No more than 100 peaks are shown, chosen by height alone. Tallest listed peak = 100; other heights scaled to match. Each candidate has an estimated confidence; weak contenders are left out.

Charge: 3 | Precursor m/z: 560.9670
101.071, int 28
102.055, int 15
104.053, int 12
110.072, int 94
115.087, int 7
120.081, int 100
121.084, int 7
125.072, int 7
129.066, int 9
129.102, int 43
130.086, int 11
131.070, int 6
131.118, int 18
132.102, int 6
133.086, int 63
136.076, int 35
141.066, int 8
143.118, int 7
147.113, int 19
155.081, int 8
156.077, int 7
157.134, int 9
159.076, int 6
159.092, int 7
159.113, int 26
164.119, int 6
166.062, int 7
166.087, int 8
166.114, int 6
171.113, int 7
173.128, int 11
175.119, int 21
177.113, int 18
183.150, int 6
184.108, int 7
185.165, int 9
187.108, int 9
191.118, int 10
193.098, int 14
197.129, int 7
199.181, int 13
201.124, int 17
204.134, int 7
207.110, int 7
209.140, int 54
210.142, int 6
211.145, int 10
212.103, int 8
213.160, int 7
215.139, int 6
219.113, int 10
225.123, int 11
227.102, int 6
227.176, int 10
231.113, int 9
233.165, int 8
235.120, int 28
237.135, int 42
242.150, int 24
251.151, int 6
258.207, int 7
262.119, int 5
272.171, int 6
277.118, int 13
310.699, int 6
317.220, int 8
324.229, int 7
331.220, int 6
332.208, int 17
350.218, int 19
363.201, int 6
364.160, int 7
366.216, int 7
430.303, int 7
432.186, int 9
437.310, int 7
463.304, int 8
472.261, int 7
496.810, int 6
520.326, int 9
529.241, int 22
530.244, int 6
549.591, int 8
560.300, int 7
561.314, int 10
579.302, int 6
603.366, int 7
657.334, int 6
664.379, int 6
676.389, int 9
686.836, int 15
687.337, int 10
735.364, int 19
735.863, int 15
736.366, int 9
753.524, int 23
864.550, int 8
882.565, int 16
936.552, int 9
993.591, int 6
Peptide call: HVILGTQQFKPHEF 0.99
Modified residues: none
Calculated mass: 1679.8784 Da
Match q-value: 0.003
Protein match: Eukaryotic translation initiation factor 3 subunit D-1 (eIF3d1, Q9VCK0)
Residues: 470-483
Organism: Drosophila melanogaster
Neutral mass: 1679.879 Da
Order not shown by the fragments: H1-V2, T6-F9, H12-E13
Fragment ions:
- 120.08: imm. F
- 110.07: imm. H
- 209.14: a2
- 237.14: b2
- 101.07: imm. Q
- 529.24: y4
- 350.22: b3
- 332.21: b3-18
- 102.06: imm. E
- 277.12: y2-18
- 520.33: b5
- 432.19: y3
- 463.30: b4
- 166.09: y1
- 603.37: b6-18
- 366.22: b7-18^2
- 121.08: imm. F M+1
- 364.16: internal PHE
- 530.24: y4 M+1
- 210.14: a2 M+1
- 657.33: y5

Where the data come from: Sample: Drosophila melanogaster. Cleaved with trypsin. How were the spectra acquired? On Q Exactive, using HCD.